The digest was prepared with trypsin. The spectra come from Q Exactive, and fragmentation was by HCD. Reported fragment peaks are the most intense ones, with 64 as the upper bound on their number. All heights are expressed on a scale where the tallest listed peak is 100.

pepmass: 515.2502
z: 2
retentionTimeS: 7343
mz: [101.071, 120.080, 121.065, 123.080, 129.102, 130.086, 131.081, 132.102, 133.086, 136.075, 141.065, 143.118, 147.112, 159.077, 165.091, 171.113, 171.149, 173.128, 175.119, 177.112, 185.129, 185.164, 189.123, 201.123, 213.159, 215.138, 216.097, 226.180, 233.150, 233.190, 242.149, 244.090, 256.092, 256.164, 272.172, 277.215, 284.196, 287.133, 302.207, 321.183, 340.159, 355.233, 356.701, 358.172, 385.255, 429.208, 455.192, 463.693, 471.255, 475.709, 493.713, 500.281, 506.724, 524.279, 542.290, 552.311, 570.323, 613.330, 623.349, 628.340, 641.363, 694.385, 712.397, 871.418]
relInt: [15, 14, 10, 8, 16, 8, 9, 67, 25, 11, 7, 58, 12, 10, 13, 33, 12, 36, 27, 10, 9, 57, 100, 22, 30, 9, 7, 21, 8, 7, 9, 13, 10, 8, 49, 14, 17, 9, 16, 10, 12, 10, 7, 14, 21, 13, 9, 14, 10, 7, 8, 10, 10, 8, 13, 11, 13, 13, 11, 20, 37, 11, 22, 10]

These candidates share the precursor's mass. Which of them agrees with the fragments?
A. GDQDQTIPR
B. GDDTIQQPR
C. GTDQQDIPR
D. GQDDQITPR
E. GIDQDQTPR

Choice C, GTDQQDIPR. b and y ions matched: 3 for A, 3 for B, 7 for C, 2 for D and 3 for E.

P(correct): 99%
Ions assigned: 101.071: Imm-Q; 131.081: a2; 141.065: b2-H2O; 159.077: b2; 175.119: y1; 256.092: b3-H2O; 272.172: y2; 385.255: y3; 500.281: y4; 628.340: y5; 871.418: y7